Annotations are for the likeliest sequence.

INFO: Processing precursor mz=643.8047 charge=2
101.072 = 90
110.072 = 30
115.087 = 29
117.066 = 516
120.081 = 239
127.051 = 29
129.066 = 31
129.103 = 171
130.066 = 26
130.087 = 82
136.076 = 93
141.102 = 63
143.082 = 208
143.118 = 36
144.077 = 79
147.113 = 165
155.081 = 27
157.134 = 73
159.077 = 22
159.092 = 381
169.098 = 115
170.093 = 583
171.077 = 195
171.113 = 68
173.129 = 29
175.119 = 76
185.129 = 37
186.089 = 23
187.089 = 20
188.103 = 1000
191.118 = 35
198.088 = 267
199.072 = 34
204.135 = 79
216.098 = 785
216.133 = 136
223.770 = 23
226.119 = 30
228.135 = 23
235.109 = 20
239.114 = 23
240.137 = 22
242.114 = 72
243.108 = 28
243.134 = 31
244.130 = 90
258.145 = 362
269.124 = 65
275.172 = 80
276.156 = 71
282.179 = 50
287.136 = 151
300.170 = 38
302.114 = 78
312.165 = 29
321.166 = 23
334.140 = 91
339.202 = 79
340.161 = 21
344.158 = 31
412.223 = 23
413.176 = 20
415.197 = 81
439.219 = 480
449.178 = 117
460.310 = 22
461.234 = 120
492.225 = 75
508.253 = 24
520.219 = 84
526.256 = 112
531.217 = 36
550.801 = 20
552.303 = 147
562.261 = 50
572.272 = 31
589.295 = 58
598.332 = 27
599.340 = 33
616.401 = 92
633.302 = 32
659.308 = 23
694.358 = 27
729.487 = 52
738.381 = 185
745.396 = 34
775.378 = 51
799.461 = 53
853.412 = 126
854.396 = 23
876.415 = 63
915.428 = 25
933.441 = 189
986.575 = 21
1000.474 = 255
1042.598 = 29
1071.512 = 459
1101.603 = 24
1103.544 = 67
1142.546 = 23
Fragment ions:
147.113: y1 +K
276.156: y2 +E
439.219: y3 +Y
552.303: y4 +I
738.381: y5 +W
853.412: y6 +D
1000.474: y7 +F
1071.512: y8 +A
1142.546: y9 +A
216.098: b2 +[Carbamidomethyl]-SA
287.136: b3 +A
129.103: y1-H2O
130.087: y1-NH3
258.145: y2-H2O
492.225: y7-NH3++
198.088: b2-H2O
269.124: b3-H2O
531.217: b5-H2O
117.066: a1
188.103: a2
115.087: internal AA-CO
143.082: internal AA
300.170: internal WI
302.114: internal DW
334.140: internal AFD
415.197: internal DWI
449.178: internal FDW
520.219: internal AFDW
120.081: imm F
136.076: imm Y
159.092: imm W
Putative peptide: [Carbamidomethyl]-SAAFDWIYEK (80%)

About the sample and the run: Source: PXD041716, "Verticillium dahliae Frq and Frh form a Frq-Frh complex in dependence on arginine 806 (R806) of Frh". Sample species: Verticillium dahliae JR2. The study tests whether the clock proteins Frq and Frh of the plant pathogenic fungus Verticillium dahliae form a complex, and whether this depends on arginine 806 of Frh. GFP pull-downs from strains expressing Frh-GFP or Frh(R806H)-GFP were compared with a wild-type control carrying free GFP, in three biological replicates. Conditions of this sample: strain: JR2; material: mycelium; medium: simulated xylem medium; time: 2 days; extract: GFP pull-down eluate. Protein cleavage by trypsin. The experiment used Q Exactive HF as its mass spectrometer. Multiply charged fragments may be listed at their singly charged m/z, since the data were charge-deconvoluted.